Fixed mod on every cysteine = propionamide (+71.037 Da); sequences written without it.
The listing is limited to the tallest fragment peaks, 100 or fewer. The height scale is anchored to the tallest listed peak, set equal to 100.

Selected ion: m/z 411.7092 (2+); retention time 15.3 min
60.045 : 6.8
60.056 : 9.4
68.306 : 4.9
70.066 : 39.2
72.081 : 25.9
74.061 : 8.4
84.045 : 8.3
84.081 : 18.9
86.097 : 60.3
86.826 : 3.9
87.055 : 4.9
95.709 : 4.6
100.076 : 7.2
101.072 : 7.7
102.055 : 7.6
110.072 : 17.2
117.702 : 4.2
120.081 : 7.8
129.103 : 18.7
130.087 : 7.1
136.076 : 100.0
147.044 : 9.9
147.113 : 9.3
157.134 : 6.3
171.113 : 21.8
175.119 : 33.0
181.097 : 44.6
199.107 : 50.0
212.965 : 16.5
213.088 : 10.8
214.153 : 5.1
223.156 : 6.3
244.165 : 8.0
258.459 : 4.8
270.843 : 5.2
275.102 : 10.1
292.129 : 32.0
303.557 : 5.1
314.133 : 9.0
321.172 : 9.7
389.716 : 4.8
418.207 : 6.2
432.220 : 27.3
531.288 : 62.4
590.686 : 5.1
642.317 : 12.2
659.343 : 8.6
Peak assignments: 175.119 = y1, 432.220 = y4, 531.288 = y5, 659.343 = y6, 292.129 = b2, 642.317 = y6-NH3, 321.172 = y6-H2O 2+, 275.102 = b2-NH3, 171.113 = internal VA, 72.081 = immonium V, 84.045 = immonium Q-NH3, 101.072 = immonium Q, 136.076 = immonium Y
Interpretation: YQVAADR
Assignment confidence: fairly confident, 95%
Modifications: none
Elemental formula: C35H55N11O12
Cleavages seen: 4 of 6
Protein: m7GpppX diphosphatase (DCPS, Q8MJJ7)
Organism: Bos taurus
Observed mass: 821.404 Da
Residues whose order the peaks leave open: A4-D6

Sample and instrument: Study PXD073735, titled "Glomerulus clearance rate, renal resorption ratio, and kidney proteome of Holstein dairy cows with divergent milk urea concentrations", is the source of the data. Sample species: Bos taurus. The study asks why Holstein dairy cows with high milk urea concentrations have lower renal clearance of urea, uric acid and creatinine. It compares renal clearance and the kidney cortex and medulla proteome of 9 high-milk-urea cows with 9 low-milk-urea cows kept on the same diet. The sample: strain: German Holstein; material: kidney cortex and medulla; medium: total mixed ration, 15% crude protein. enzyme=trypsin. Recorded on Q Exactive HF.